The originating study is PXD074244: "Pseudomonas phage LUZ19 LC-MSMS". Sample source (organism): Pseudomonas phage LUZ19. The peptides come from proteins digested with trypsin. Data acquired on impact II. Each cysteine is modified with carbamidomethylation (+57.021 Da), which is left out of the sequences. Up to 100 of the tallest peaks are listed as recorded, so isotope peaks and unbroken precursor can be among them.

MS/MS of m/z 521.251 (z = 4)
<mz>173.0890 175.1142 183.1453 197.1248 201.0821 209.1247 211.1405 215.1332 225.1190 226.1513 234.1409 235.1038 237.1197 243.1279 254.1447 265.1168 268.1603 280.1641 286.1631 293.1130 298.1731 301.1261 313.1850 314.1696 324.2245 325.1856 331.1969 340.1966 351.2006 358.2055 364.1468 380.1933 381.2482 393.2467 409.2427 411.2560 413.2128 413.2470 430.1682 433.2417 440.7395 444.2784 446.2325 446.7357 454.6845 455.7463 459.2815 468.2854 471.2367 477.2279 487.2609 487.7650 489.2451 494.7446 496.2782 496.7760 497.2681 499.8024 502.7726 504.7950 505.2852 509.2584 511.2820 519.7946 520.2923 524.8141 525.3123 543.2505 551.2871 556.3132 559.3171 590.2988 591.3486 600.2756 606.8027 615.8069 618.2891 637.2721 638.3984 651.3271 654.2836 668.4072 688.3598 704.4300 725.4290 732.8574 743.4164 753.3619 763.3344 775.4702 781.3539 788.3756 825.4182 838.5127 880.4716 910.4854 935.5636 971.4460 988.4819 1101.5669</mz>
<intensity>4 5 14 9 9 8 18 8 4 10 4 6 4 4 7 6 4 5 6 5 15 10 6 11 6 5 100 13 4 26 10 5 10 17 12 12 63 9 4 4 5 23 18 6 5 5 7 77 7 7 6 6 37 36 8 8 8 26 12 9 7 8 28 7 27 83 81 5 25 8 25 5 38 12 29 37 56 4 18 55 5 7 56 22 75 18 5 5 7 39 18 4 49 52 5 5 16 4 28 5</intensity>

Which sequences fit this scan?
1) KGTAMEYAELYHEIDGVR 99%

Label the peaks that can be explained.
y5 2+: 280.1641
int AEL: 314.1696
b4-H2O: 340.1966
b4: 358.2055
int EYA: 364.1468
int HEI: 380.1933
y7 2+: 413.2128
int YHE: 430.1682
y4: 446.2325
b5-H2O: 471.2367
b5: 489.2451
y8 2+: 494.7446
int ELYH: 543.2505
y9 2+: 551.2871
y5: 559.3171
a6: 590.2988
b6-H2O: 600.2756
y10-H2O 2+: 606.8027
y10 2+: 615.8069
b6: 618.2891
y11 2+: 651.3271
y6: 688.3598
y12 2+: 732.8574
a7: 753.3619
b7-H2O: 763.3344
b7: 781.3539
y13-H2O 2+: 788.3756
y7: 825.4182
y8-NH3: 971.4460
y8: 988.4819
y9: 1101.5669

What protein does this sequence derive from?
Head-tail connector protein (gp30, A9J7B4), residues 208 to 225.